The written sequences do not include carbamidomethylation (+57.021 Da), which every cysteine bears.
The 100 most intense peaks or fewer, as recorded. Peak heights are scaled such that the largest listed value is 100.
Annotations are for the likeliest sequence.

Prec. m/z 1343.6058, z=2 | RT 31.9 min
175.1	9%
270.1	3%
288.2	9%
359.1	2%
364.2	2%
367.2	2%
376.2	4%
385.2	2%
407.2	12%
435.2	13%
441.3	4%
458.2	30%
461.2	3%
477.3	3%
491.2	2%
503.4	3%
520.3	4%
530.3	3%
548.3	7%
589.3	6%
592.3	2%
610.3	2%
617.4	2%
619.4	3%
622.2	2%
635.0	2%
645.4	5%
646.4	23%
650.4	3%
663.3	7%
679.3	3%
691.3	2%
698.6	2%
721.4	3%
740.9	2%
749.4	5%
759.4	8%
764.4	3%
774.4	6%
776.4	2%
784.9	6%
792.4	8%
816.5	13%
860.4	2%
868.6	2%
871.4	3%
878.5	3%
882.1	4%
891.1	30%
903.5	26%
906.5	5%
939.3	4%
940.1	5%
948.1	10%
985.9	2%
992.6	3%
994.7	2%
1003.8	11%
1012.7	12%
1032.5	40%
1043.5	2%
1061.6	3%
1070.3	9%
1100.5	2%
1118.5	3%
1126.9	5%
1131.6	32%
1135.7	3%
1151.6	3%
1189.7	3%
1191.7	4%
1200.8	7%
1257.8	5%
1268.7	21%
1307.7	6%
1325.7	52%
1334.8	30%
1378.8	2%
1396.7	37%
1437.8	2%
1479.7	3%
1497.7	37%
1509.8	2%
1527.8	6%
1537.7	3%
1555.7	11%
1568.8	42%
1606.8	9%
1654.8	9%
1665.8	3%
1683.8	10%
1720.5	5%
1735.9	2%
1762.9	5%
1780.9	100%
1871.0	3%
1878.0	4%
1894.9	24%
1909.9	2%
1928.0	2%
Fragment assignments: 175.1 [y(1)], 458.2 [y(4)], 589.3 [y(5)], 646.4 [y(6)], 759.4 [y(7)], 816.5 [y(8)], 903.5 [y(9)], 1032.5 [y(10)], 1131.6 [y(11)], 1268.7 [y(12)], 1325.7 [y(13)], 1396.7 [y(14)], 1497.7 [y(15)], 749.4 [y(15)++], 1568.8 [y(16)], 784.9 [y(16)++], 1683.8 [y(17)], 1780.9 [y(18)], 891.1 [y(18)++], 1894.9 [y(19)], 948.1 [y(19)++], 1012.7 [y(20)++], 1070.3 [y(21)++], 1257.8 [y(24)++], 288.2 [b(3)], 435.2 [b(4)], 548.3 [b(5)], 663.3 [b(6)], 792.4 [b(7)], 906.5 [b(8)], 1118.5 [b(10)], 1189.7 [b(11)], 1555.7 [b(15)], 1654.8 [b(16)], 441.3 [y(4)-NH3], 1307.7 [y(13)-H2O], 1378.8 [y(14)-H2O], 1479.7 [y(15)-H2O], 1665.8 [y(17)-H2O], 1762.9 [y(18)-H2O], 1878.0 [y(19)-NH3], 270.1 [b(3)-H2O], 530.3 [b(5)-H2O], 645.4 [b(6)-H2O], 774.4 [b(7)-H2O], 1100.5 [b(10)-H2O], 1537.7 [b(15)-H2O], 1909.9 [b(19)-H2O], 407.2 [a(4)], 520.3 [a(5)], 764.4 [a(7)], 878.5 [a(8)], 1527.8 [a(15)], 1334.8 [precursor-H2O++]
Call: ATDFIDENPDATAGHVESGIGMPADR, probability 0.99
Mods: none
Monoisotopic mass: 2685.1977 Da
Precursor mass error: -0.2 ppm
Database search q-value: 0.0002
Neutral mass: 2685.197 Da
Stretches of unproven order: A1-T2, P23-D25

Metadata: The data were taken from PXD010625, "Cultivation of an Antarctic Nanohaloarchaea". Sample conditions: run type: fraction series; organism: Candidatus Nanohaloarchaeum antarcticus with Halorubrum lacusprofundi (enrichment co-culture); material: cells (whole cell protein extract); extract: SDS-PAGE gel slice, in-gel trypsin digest; fraction: gel slice below 52 kDa. Digestion of the proteins employed trypsin. Acquisition instrument: Orbitrap Fusion Lumos. MS2 resolution: low (0.5 m/z tolerance).